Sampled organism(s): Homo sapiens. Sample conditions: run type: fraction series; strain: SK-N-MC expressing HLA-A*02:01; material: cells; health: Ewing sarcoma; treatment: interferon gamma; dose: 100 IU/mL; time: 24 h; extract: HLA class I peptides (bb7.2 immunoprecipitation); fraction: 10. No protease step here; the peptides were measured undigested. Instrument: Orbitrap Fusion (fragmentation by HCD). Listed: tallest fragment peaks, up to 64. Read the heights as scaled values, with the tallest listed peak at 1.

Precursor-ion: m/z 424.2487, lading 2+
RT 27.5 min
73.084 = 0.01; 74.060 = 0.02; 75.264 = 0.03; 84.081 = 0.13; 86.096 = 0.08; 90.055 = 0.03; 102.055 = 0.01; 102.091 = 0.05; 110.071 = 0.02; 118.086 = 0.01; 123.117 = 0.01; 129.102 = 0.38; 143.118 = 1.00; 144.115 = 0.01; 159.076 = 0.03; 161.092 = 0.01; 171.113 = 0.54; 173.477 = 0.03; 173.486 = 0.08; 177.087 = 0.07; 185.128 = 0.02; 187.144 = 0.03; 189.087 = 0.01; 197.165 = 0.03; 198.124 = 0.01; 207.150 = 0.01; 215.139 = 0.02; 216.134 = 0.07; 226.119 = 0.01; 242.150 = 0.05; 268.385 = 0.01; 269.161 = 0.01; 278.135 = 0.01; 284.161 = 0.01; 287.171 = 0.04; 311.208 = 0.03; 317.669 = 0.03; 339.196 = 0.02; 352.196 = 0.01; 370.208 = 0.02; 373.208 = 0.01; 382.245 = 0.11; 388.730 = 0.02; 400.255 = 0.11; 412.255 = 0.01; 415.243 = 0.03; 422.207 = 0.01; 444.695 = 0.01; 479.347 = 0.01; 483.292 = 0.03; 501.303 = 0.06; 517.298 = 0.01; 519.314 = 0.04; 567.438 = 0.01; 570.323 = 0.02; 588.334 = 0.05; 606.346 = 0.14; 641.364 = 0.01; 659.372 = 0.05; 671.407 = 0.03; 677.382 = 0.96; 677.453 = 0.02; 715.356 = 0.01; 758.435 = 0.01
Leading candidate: AVASKLTSA (confident)
Modified residues: none
Chemical formula: C36H66N10O13
Monoisotopic mass: 846.4811 Da
Matched intensity: 77%
Protein match: Rab3 GTPase-activating protein non-catalytic subunit (RAB3GAP2, Q9H2M9)
Location: 333-341
Taxon: Homo sapiens
Order not shown by the fragments: K5-L6
Explained peaks:
imm T	74.060
imm K-NH3	84.081
imm L/I	86.096
y1	90.055
a2	143.118
y2-H2O	159.076
int TS-CO	161.092
b2	171.113
y2	177.087
int LT-CO	187.144
int TS	189.087
int SK-H2O	198.124
int LT	215.139
int SK	216.134
b3	242.150
int ASK-H2O	269.161
y3	278.135
int ASK	287.171
y7++	339.196
y4-H2O	373.208
y8++	388.730
int ASKL	400.255
precursor-H2O++	415.243
y5-H2O	501.303
y5	519.314
y6-H2O	588.334
y6	606.346
y7-H2O	659.372
b7	671.407
y7	677.382
b8	758.435